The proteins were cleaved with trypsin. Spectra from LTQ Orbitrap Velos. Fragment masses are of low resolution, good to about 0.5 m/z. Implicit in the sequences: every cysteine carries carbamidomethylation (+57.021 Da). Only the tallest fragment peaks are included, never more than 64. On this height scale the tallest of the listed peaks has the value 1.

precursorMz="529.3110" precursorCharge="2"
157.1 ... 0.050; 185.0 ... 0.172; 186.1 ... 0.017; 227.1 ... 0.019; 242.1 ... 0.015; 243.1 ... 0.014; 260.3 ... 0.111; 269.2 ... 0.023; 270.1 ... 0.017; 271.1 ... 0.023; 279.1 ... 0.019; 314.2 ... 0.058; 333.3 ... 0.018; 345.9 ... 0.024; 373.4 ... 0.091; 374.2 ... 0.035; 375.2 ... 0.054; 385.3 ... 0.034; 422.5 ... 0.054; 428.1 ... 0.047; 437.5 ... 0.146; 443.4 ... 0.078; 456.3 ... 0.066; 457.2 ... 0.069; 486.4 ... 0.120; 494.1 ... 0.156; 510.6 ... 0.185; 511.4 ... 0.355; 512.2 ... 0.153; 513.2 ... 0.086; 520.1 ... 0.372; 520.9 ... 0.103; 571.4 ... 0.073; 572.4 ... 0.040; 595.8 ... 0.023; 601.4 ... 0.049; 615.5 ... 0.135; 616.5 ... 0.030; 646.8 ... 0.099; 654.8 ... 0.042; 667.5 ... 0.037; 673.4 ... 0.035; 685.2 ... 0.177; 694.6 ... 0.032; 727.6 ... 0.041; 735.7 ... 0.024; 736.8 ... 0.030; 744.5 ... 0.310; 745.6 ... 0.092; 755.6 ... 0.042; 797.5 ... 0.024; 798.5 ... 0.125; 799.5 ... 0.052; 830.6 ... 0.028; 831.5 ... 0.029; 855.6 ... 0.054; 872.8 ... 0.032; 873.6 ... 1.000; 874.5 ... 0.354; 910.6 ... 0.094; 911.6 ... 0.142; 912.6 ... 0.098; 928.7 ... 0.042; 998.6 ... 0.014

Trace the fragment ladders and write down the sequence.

In neutral form, the 2+ precursor at m/z 529.3110 has a mass of 1056.607 Da.

We read the y series from the C-terminus, starting from water plus a proton (19.018):
y2 260.3: +241.3 = maybe K/Q + L/I; order not shown
y3 373.4: +113.1 = L/I
y4 486.4: +113.0 = L/I
y5 615.5: +129.1 = E
y6 744.5: +129.0 = E
y7 873.6: +129.1 = E
From the last y ion to the whole peptide (MH+): 184.0 = maybe A + L/I, or P + S; order not shown

b series, N-terminal residue first, counted from a proton (1.007):
b? 314.2: +313.2 = a gap, not read here
b? 443.4: +129.2 = E
b? 572.4: +129.0 = E
b? 798.5: +226.1 = maybe E + P, or L/I + L/I; order not shown
b? 911.6: +113.1 = L/I
Mass difference, last b ion to MH+ minus H2O: 128.0 = K/Q

Partial sequence: [184.0 Da]EEELLL(K/Q). Mass does not tell L from I, so L stands for either.

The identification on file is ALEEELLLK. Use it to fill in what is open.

AL accounts for the 184.0 gap (calc. 184.121).
Whole peptide: calculated 1056.607 Da, measured 1056.607.

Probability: 99%
Ion assignments: 260.3 -> y2 | 314.2 -> b3 | 373.4 -> y3 | 437.5 -> y7²⁺ | 443.4 -> b4 | 486.4 -> y4 | 494.1 -> y8²⁺ | 520.1 -> parent-H2O²⁺ | 572.4 -> b5 | 615.5 -> y5 | 616.5 -> y5+i | 667.5 -> b6-H2O | 744.5 -> y6 | 745.6 -> y6+i | 798.5 -> b7 | 799.5 -> b7+i | 855.6 -> y7-H2O | 873.6 -> y7 | 874.5 -> y7+i | 911.6 -> b8 | 912.6 -> b8+i